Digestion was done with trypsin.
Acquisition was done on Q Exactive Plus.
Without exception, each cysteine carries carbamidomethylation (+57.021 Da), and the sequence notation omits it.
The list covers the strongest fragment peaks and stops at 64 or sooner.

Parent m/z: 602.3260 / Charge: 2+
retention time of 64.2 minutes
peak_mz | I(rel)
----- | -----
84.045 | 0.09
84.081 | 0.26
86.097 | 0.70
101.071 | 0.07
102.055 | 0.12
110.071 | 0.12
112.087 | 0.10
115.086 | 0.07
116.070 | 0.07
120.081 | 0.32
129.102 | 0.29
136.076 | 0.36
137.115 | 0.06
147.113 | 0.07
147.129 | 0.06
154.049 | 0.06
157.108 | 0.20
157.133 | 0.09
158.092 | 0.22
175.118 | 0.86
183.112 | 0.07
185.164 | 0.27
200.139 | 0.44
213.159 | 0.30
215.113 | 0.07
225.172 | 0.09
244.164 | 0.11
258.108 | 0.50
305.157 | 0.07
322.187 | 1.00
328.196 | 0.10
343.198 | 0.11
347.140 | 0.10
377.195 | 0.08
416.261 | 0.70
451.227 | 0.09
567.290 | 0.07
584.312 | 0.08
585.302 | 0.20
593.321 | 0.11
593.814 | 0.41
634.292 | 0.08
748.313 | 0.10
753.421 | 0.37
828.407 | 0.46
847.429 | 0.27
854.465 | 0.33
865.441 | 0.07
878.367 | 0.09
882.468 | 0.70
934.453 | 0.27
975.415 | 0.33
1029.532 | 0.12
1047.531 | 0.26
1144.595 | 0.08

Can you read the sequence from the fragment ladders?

The neutral mass is 1202.637 Da for the 2+ precursor at m/z 602.3260.

For the y series, read from the C-terminus and start from water plus a proton (19.018):
y1 175.118: +156.100 = R
y2 322.187: +147.069 = F
y3 451.227: +129.040 = E
y ion 847.429: +396.202 = a stretch of undetermined residues
y ion 934.453: +87.024 = S
y ion 1047.531: +113.078 = L/I
MH+ minus the last y ion: 156.11 = R

In the b series, reading runs from the N-terminus and begins at a proton (1.007):
b ion 753.421: +752.414 = a stretch of undetermined residues
b ion 882.468: +129.047 = E
b ion 1029.532: +147.064 = F
The gap from the last b ion to the whole peptide (MH+, less water) is 156.10, which corresponds to R

Sequence with mass gaps: RLS[396.202]EFR. Each L may be isoleucine.

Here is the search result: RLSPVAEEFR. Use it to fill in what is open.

PVAE accounts for the 396.202 gap (calc. 396.201).
The peptide's calculated mass is 1202.641 Da.

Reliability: almost certain
Matched peaks:
imm. E-H2O 84.045
imm. L/I 86.097
imm. E 102.055
imm. R-NH3 112.087
imm. F 120.081
y1-H2O 157.108
y1-NH3 158.092
y1 175.118
y2-NH3 305.157
y2 322.187
y3 451.227
parent-H2O^2 593.321
parent-NH3^2 593.814
y5-NH3 634.292
b7 753.421
y7 847.429
a8 854.465
b8-NH3 865.441
b8 882.468
y8 934.453
b9 1029.532
y9 1047.531